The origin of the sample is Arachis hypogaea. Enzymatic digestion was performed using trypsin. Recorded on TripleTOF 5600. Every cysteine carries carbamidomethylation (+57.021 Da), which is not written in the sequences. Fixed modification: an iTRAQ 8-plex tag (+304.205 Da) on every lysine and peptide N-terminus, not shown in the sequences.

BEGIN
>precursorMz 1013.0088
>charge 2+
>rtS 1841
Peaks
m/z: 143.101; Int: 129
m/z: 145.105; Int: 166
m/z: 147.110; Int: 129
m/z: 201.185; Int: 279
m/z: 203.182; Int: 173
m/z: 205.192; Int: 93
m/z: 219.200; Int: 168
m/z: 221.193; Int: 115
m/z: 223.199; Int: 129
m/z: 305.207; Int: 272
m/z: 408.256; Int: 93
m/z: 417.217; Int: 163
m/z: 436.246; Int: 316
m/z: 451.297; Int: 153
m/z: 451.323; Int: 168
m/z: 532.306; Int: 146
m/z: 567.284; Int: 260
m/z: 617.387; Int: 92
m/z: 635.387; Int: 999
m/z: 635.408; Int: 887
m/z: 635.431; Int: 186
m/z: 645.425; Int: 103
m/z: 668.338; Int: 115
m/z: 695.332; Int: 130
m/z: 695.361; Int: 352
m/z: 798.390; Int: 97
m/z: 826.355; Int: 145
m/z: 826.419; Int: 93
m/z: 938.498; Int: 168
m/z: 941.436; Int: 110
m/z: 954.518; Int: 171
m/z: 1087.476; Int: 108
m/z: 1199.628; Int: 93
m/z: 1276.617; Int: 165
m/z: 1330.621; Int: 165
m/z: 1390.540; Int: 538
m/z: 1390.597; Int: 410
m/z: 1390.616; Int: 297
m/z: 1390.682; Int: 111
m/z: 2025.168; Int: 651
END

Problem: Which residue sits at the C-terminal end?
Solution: The residue is lysine (K).

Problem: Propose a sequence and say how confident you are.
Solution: MMQMGGFGMDPSK
Posterior probability: 99%

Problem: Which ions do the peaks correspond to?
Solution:
451.323 y1
635.408 y3
938.498 y6
1330.621 y10
436.246 b1
567.284 b2
695.361 b3
1390.597 b10
617.387 y3-H2O
408.256 a1

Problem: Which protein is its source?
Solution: ER membrane protein complex subunit 3 (Ahy_A07g033144, A0A445C8C9), residues 565 to 577; it is shared, with other genes numbering 1.

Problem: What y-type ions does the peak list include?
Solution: y1, y3, y6 and y10.

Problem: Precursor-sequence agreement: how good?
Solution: Using the theoretical m/z of 1012.9979, one obtains an error of +10.7 ppm.

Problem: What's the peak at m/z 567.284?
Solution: m/z 567.284 represents b2, namely the first 2 residues (MM), charge 1+.